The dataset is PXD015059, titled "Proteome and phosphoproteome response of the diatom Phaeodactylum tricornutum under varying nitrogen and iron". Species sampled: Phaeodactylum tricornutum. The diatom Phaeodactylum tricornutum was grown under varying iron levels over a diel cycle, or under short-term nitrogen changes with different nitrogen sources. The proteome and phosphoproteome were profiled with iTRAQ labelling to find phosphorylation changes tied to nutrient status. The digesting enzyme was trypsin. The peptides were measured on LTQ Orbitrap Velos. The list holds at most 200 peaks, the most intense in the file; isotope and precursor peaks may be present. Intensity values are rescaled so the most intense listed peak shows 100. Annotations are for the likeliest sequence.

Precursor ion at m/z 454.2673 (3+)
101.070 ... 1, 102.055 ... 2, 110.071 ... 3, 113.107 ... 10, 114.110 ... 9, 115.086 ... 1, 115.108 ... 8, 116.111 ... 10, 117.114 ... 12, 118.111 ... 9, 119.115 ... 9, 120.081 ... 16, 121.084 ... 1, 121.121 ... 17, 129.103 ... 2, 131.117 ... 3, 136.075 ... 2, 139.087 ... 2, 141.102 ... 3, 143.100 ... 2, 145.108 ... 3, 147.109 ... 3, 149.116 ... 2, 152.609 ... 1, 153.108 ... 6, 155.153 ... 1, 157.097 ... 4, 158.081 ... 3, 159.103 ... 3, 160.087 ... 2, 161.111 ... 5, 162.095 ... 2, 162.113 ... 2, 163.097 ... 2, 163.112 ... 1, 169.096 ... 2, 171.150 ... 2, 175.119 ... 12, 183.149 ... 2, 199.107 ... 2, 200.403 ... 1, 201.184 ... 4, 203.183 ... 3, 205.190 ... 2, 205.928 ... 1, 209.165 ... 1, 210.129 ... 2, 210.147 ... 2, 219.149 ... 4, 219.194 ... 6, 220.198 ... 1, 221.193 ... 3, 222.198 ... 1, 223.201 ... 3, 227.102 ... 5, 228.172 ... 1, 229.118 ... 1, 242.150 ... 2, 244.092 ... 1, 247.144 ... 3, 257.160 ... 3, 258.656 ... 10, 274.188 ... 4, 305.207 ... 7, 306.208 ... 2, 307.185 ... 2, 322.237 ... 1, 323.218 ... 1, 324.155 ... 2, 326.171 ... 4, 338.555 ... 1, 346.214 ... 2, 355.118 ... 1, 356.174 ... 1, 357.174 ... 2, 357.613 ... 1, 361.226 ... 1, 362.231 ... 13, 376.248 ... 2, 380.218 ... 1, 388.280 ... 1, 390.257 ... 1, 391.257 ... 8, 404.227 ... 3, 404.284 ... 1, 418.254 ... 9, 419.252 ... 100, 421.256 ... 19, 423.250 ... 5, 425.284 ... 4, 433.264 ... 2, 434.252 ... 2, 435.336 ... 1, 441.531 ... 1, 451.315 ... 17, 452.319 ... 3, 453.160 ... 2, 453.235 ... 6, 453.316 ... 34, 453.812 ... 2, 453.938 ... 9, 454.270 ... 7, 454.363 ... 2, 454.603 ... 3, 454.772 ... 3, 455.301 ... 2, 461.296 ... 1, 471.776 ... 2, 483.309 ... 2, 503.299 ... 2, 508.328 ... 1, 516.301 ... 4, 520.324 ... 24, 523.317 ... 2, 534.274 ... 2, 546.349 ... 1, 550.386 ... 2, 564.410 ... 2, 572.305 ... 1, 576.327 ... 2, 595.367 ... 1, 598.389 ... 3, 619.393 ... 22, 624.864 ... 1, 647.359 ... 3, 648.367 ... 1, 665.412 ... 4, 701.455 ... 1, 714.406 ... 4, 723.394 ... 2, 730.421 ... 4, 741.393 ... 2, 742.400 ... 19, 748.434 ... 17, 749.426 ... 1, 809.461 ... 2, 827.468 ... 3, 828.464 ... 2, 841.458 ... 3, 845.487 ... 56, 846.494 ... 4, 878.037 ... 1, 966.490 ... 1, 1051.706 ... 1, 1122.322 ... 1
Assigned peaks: {"113.11": "tag reporter", "114.11": "tag reporter", "115.11": "tag reporter", "116.11": "tag reporter", "117.11": "tag reporter", "118.11": "tag reporter", "119.12": "tag reporter", "121.12": "tag reporter", "175.12": "y1", "199.11": "int PQ[+0.9840]-CO", "219.15": "int VF-CO", "227.10": "int PQ[+0.9840]", "229.12": "int Q[+0.9840]V", "247.14": "int VF", "257.16": "y2-NH3", "274.19": "y2", "324.16": "int PPQ[+0.9840]", "326.17": "int PQ[+0.9840]V", "346.21": "int VVF", "362.23": "b1", "391.26": "a2", "404.23": "y3-NH3", "419.25": "b2", "421.26": "y3", "423.25": "y7 2+", "454.27": "precursor 3+", "454.60": "precursor 3+ isotope", "471.78": "y8 2+", "503.30": "y4-NH3", "516.30": "b3", "520.32": "y4", "572.31": "int PQ[+0.9840]VVF", "619.39": "y5", "714.41": "a5", "742.40": "b5", "748.43": "y6", "841.46": "b6", "845.49": "y7", "846.49": "y7 isotope"}
Best candidate: [+304.2054]-GGPPQ[+0.9840]VVFVR
Estimated confidence: 99%
Runners-up: nothing close
PTMs: an iTRAQ 8-plex tag on the N-terminus and deamidation on Q5 | Chemical formula: C56[13C]7H101N16[15N]O16 | Calculated mass: 1359.7817 Da | Mass error: -1.2 ppm | Bond coverage: 9 of 9 | Source protein: Acetyl-coa carboxylase (ACC1, B7G7S4) | Observed mass: 1359.780 Da | Stretches of unproven order: none